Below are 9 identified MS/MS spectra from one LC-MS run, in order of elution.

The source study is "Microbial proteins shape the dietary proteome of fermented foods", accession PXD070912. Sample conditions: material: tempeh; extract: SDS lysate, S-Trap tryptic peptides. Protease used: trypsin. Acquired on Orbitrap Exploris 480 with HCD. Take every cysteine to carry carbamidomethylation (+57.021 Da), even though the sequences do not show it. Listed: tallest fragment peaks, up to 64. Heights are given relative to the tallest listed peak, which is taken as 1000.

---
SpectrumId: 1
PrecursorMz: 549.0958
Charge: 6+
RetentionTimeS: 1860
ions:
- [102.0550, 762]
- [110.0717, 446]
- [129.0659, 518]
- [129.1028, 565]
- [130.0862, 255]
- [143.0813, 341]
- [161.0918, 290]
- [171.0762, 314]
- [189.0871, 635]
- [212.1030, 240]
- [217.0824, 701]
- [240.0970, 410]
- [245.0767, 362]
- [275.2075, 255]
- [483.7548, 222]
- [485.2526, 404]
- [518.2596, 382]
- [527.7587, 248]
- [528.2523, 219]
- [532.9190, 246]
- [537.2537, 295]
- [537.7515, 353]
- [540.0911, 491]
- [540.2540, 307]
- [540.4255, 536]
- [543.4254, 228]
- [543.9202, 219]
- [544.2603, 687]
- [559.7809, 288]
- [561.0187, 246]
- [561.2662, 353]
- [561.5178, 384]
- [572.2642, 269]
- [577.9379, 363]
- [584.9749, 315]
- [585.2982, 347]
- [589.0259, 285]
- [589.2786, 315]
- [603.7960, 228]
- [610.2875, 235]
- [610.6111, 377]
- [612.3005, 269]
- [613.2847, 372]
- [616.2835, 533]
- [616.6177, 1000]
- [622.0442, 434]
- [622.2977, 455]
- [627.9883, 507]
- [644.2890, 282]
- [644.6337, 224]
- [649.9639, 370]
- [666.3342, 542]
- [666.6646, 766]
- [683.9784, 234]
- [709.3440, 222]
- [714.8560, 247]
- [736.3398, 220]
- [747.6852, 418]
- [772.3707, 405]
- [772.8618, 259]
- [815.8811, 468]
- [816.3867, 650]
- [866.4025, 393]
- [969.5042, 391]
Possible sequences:
1) ENKHTTIAASTSTTDTSDANHHPTTEHEKK | 0.90
Peak labels: 275.2075 (y2 +KK) | 969.5042 (y8) | 485.2526 (y8^2) | 714.8560 (y12^2) | 772.3707 (y13^2 +D) | 815.8811 (y14^2 +S) | 544.2603 (y14^3) | 866.4025 (y15^2 +T) | 577.9379 (y15^3) | 616.2835 (y16^3 +D) | 649.9639 (y17^3 +T) | 610.2875 (b5) | 483.7548 (b9^2) | 129.1028 (y1-H2O) | 130.0862 (y1-NH3) | 518.2596 (b10-H2O^2) | 612.3005 (b12-H2O^2) | 102.0550 (a1) | 110.0717 (immonium H) | 616.6177 (y16^3 M+1) | 816.3867 (y14^2 M+1)

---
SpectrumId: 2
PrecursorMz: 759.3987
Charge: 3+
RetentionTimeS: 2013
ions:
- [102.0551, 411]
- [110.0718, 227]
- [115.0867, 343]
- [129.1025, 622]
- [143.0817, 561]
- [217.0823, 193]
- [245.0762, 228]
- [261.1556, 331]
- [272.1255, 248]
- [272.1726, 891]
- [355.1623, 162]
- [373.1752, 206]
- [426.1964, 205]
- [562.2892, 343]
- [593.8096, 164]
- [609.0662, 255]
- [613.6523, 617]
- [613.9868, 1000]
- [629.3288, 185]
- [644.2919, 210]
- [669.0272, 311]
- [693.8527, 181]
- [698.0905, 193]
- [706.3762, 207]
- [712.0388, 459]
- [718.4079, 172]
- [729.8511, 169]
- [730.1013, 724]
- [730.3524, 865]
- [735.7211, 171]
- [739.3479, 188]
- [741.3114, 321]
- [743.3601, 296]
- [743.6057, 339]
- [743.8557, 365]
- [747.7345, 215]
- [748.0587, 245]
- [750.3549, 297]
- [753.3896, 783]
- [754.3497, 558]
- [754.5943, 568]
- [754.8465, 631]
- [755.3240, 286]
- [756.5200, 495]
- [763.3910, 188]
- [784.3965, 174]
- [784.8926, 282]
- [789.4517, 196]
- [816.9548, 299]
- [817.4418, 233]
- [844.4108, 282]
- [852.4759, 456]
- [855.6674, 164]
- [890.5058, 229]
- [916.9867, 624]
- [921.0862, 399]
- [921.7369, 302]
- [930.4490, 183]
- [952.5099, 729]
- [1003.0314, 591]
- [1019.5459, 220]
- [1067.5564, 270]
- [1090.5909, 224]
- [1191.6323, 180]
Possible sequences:
1) AAETAEAAKNKTAETAEVTKNK | 0.99
Peak labels: 261.1556 (y2 +NK) | 718.4079 (y6) | 789.4517 (y7 +A) | 890.5058 (y8 +T) | 1019.5459 (y9 +E) | 1090.5909 (y10 +A) | 1191.6323 (y11 +T) | 816.9548 (y15^2) | 852.4759 (y16^2 +A) | 916.9867 (y17^2 +E) | 952.5099 (y18^2 +A) | 1003.0314 (y19^2 +T) | 669.0272 (y19^3) | 1067.5564 (y20^2 +E) | 712.0388 (y20^3) | 735.7211 (y21^3 +A) | 143.0817 (b2 +AA) | 272.1255 (b3 +E) | 373.1752 (b4 +T) | 644.2919 (b7 +AEA) | 593.8096 (b12^2) | 629.3288 (b13^2 +A) | 693.8527 (b14^2 +E) | 844.4108 (b17^2 +TAE) | 129.1025 (y1-H2O) | 355.1623 (b4-H2O) | 426.1964 (b5-H2O) | 115.0867 (a2) | 753.3896 (prec-H2O^3) | 102.0551 (immonium E)

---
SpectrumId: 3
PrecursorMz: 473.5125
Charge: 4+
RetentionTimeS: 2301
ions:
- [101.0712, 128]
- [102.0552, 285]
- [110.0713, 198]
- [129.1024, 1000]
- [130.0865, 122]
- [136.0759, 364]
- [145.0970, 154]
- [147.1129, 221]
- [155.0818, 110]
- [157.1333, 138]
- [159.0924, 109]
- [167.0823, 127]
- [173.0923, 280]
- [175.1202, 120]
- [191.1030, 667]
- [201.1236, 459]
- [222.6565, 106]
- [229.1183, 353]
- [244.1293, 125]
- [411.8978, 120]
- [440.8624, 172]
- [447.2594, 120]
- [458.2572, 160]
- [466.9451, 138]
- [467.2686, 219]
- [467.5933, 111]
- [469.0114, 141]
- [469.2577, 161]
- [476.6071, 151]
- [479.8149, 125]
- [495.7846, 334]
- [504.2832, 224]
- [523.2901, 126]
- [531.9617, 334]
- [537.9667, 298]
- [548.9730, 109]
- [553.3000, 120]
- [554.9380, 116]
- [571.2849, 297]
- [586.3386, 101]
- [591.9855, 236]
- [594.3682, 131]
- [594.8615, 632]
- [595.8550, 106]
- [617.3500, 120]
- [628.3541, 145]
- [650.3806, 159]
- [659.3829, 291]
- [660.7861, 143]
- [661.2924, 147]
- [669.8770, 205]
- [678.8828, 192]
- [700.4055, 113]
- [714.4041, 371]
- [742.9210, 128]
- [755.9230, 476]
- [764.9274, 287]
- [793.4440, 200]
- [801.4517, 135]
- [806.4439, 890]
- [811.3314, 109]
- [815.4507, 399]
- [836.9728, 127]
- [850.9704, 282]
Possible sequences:
1) VEARDVKRTTVTATTATA | 0.90
Peak labels: 191.1030 (y2 +TA) | 229.1183 (b2 +VE) | 571.2849 (b5 +ARD) | 678.8828 (b12^2) | 714.4041 (b13^2 +A) | 476.6071 (b13^3) | 764.9274 (b14^2 +T) | 815.4507 (b15^2 +T) | 850.9704 (b16^2 +A) | 173.0923 (y2-H2O) | 244.1293 (y3-H2O) | 669.8770 (b12-H2O^2) | 755.9230 (b14-H2O^2) | 806.4439 (b15-H2O^2) | 201.1236 (a2) | 469.0114 (prec-H2O^4) | 469.2577 (prec-NH3^4) | 102.0552 (immonium E)

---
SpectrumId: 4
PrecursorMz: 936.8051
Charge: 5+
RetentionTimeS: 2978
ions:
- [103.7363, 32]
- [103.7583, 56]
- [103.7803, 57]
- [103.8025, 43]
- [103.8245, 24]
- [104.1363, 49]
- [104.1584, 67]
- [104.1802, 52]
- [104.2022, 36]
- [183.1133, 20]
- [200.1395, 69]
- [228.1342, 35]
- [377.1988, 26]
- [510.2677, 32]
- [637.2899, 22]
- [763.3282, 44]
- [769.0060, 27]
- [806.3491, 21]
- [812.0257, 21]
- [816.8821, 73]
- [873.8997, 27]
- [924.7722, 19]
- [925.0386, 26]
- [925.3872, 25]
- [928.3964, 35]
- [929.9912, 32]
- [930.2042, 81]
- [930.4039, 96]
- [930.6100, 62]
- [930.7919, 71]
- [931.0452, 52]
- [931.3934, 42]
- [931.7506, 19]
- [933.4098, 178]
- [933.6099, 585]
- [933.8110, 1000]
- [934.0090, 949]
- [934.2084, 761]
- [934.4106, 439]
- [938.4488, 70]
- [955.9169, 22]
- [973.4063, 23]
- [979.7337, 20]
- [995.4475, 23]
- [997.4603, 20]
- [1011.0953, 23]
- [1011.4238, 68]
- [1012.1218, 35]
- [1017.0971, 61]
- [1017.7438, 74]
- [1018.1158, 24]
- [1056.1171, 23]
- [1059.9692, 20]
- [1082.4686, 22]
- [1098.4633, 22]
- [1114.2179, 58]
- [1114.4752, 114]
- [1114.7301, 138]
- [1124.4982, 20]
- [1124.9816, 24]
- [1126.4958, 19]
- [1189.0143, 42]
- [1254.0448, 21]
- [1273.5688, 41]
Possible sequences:
1) QVEEETREKEEEHQEQHEEEQDQNPYVFEEDKDFSTR | 0.90
Peak labels: 510.2677 (y4) | 377.1988 (y6^2 +KD) | 997.4603 (y8 +ED) | 1126.4958 (y9 +E) | 1273.5688 (y10 +F) | 637.2899 (y10^2) | 816.8821 (y13^2 +PYV) | 873.8997 (y14^2 +N) | 995.4475 (y16^2 +DQ) | 1098.4633 (y26^3) | 228.1342 (b2 +QV) | 955.9169 (b15^2) | 769.0060 (b18^3 +QHE) | 812.0257 (b19^3 +E) | 200.1395 (a2) | 933.4098 (prec-NH3^5) | 933.6099 (prec-NH3^5 M+1) | 933.8110 (prec-NH3^5 M+2) | 934.0090 (prec-NH3^5 M+3)

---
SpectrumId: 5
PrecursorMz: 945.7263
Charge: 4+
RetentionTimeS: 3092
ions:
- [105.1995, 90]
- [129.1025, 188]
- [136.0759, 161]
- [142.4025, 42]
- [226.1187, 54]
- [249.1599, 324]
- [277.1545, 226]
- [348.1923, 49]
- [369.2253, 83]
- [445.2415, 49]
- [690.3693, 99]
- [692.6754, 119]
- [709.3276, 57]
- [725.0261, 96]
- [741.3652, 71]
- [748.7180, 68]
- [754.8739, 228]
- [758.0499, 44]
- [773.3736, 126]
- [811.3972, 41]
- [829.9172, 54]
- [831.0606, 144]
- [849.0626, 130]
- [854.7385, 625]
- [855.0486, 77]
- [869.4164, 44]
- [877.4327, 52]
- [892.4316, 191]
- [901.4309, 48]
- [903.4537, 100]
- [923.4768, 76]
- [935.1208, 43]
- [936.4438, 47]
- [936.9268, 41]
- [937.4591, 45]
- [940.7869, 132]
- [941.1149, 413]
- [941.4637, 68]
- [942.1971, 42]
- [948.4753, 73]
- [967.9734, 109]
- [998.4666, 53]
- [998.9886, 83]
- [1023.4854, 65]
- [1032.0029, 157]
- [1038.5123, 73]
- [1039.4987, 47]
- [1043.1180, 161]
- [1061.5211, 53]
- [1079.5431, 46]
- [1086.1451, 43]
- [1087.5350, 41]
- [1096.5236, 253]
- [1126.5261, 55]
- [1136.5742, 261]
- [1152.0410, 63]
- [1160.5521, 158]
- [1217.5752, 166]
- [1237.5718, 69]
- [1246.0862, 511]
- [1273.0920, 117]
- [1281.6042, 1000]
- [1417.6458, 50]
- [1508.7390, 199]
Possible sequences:
1) KFPPQQQQTQPGKEHAMNPVPQFTSPDYKPSNK | 0.90
Peak labels: 348.1923 (y3 +SNK) | 445.2415 (y4 +P) | 948.4753 (y8) | 1136.5742 (y10 +TS) | 1508.7390 (y13 +PQF) | 754.8739 (y13^2) | 1061.5211 (y28^3) | 1038.5123 (b18^2) | 692.6754 (b18^3) | 725.0261 (b19^3 +P) | 758.0499 (b20^3 +V) | 129.1025 (y1-H2O) | 941.4637 (prec-NH3^4) | 136.0759 (immonium Y)

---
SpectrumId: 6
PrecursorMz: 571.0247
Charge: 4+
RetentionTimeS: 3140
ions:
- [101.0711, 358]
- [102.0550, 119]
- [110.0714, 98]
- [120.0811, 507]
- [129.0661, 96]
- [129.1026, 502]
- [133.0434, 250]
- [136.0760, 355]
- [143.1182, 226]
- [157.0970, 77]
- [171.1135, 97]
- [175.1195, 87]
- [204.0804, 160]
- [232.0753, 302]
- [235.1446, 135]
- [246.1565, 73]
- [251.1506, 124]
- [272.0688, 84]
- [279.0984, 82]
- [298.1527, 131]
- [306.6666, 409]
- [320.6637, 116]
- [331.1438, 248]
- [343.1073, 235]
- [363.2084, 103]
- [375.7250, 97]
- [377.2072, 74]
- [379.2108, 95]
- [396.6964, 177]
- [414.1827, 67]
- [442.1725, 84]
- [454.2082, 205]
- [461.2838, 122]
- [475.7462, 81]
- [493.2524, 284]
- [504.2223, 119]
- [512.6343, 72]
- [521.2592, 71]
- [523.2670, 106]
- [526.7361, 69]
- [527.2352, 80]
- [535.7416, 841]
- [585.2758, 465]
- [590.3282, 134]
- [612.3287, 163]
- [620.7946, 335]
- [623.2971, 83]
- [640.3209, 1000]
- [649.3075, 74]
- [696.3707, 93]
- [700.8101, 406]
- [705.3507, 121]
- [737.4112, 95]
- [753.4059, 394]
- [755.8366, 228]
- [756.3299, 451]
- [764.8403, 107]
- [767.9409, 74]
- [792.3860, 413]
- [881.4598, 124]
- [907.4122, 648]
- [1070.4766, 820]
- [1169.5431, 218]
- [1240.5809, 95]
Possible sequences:
1) LHQNFIQCAVYDSDESKAR | 0.99
Peak labels: 175.1195 (y1 +R) | 246.1565 (y2 +A) | 461.2838 (y4 +SK) | 590.3282 (y5 +E) | 705.3507 (y6 +D) | 792.3860 (y7 +S) | 396.6964 (y7^2) | 907.4122 (y8 +D) | 454.2082 (y8^2) | 1070.4766 (y9 +Y) | 535.7416 (y9^2) | 1169.5431 (y10 +V) | 585.2758 (y10^2) | 1240.5809 (y11 +A) | 620.7946 (y11^2) | 700.8101 (y12^2 +C) | 764.8403 (y13^2 +Q) | 251.1506 (b2 +LH) | 379.2108 (b3 +Q) | 493.2524 (b4 +N) | 640.3209 (b5 +F) | 320.6637 (b5^2) | 753.4059 (b6 +I) | 377.2072 (b6^2) | 881.4598 (b7 +Q) | 526.7361 (y9-H2O^2) | 755.8366 (y13-H2O^2) | 756.3299 (y13-NH3^2) | 623.2971 (b5-NH3) | 612.3287 (a5) | 143.1182 (AV-CO internal) | 171.1135 (AV internal) | 204.0804 (CA-CO internal) | 232.0753 (CA internal) | 279.0984 (YD internal) | 331.1438 (CAV internal) | 527.2352 (HQNF internal) | 101.0711 (immonium Q) | 102.0550 (immonium E) | 110.0714 (immonium H) | 120.0811 (immonium F) | 133.0434 (immonium C(cam)) | 136.0760 (immonium Y)

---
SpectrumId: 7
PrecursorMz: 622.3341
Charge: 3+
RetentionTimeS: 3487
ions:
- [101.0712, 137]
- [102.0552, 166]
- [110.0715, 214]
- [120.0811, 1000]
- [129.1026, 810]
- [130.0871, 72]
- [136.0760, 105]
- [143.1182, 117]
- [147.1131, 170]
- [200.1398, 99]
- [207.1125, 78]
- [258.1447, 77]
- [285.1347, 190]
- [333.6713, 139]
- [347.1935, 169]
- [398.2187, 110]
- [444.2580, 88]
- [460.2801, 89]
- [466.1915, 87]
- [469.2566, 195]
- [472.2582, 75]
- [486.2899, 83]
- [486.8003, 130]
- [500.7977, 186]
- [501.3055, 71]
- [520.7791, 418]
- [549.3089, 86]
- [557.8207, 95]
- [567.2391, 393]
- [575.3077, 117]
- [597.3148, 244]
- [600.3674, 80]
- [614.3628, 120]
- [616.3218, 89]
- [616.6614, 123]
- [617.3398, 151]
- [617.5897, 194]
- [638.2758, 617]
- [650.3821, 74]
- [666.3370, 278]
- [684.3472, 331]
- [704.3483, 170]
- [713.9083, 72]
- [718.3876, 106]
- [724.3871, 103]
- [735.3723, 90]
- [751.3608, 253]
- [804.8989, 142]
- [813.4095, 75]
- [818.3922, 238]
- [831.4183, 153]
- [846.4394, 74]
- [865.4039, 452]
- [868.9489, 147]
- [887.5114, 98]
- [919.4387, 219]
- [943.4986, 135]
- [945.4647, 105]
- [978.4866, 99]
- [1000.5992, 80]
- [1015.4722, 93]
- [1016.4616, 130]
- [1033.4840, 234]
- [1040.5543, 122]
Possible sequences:
1) KKMEKELINLATMCR | 0.99
Peak labels: 466.1915 (y3 +MCR) | 567.2391 (y4 +T) | 638.2758 (y5 +A) | 751.3608 (y6 +L) | 865.4039 (y7 +N) | 978.4866 (y8 +I) | 804.8989 (y13^2) | 868.9489 (y14^2 +K) | 129.1026 (b2^2 +KK) | 887.5114 (b7) | 444.2580 (b7^2) | 500.7977 (b8^2 +I) | 557.8207 (b9^2 +N) | 614.3628 (b10^2 +L) | 549.3089 (b9-NH3^2) | 616.6614 (prec-NH3^3) | 102.0552 (immonium E)
Likely also present: HFLAQSFNTNEDIAEK (3+), giving 147.1131 (y1) | 285.1347 (b2) | 347.1935 (y3) | 398.2187 (b3) | 460.2801 (y4) | 469.2566 (b4) | 575.3077 (y5) | 597.3148 (b5) | 684.3472 (b6) | 704.3483 (y6) | 818.3922 (y7) | 831.4183 (b7) | 919.4387 (y8) | 945.4647 (b8) | 1033.4840 (y9)

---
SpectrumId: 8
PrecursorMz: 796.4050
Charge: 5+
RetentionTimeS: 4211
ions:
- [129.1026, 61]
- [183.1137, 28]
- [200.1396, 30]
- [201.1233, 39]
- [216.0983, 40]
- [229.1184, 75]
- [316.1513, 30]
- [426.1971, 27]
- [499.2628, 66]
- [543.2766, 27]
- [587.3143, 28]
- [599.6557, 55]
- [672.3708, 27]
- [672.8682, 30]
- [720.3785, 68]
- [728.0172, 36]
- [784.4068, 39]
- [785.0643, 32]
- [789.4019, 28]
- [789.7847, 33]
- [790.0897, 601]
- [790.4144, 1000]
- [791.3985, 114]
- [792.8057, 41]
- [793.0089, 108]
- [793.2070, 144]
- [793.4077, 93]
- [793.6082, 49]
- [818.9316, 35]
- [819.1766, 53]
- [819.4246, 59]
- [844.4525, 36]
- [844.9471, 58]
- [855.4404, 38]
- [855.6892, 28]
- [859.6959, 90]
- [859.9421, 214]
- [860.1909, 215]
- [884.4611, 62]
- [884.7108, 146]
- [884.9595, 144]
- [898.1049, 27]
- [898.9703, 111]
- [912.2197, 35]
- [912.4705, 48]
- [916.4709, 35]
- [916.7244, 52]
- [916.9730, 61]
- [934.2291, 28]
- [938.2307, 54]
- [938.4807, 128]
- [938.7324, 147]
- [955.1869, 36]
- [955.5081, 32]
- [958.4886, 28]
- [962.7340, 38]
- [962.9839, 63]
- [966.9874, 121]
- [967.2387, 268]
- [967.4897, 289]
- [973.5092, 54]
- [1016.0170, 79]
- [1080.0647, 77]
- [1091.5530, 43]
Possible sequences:
1) LDSQVYGDHTSQITKEHLEPNLEGLTVDEAIQNKR | 0.90
Peak labels: 973.5092 (y8) | 587.3143 (y10^2 +TV) | 672.3708 (y12^2 +GL) | 898.9703 (y16^2) | 599.6557 (y16^3) | 1091.5530 (y29^3) | 229.1184 (b2 +LD) | 316.1513 (b3 +S) | 543.2766 (b5 +QV) | 728.0172 (b19^3) | 898.1049 (b24^3) | 955.5081 (y8-H2O) | 1080.0647 (y19-NH3^2) | 426.1971 (b4-H2O) | 201.1233 (a2) | 792.8057 (prec-H2O^5) | 793.0089 (prec-NH3^5) | 672.8682 (y12^2 M+1) | 793.2070 (prec-NH3^5 M+1) | 793.4077 (prec-NH3^5 M+2) | 793.6082 (prec-NH3^5 M+3)

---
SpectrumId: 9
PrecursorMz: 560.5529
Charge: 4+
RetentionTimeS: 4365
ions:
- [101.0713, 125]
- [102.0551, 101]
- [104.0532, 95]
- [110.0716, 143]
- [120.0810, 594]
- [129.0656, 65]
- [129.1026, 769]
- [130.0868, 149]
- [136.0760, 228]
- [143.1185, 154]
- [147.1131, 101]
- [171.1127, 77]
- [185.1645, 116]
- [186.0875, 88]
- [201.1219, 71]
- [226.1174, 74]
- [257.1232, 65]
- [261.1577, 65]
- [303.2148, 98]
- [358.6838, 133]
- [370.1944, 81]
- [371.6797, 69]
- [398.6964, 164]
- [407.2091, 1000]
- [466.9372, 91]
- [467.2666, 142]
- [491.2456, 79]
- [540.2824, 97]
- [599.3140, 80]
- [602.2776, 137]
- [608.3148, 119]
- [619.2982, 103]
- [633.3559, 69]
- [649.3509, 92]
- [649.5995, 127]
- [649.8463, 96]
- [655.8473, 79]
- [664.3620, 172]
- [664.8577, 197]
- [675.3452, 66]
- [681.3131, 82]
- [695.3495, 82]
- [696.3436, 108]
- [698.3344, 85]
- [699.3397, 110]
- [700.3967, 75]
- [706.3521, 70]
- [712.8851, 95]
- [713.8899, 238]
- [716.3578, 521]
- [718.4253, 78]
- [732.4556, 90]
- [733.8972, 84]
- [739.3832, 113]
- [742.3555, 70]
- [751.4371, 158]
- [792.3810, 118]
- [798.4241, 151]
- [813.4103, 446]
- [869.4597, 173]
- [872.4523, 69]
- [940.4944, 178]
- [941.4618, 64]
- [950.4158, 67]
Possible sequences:
1) (-17.03)-QIKNNNPFKFLVPPQESQK | 0.90
Peak labels: 147.1131 (y1 +K) | 491.2456 (y4 +ESQ) | 619.2982 (y5 +Q) | 716.3578 (y6 +P) | 358.6838 (y6^2) | 813.4103 (y7 +P) | 407.2091 (y7^2) | 467.2666 (b4) | 695.3495 (b6 +NN) | 664.3620 (b11^2) | 713.8899 (b12^2 +V) | 129.1026 (y1-H2O) | 130.0868 (y1-NH3) | 602.2776 (y5-NH3) | 398.6964 (y7-NH3^2) | 655.8473 (b11-NH3^2) | 226.1174 (PQ internal) | 261.1577 (FL internal) | 101.0713 (immonium Q) | 102.0551 (immonium E) | 120.0810 (immonium F) | 664.8577 (b11^2 M+1)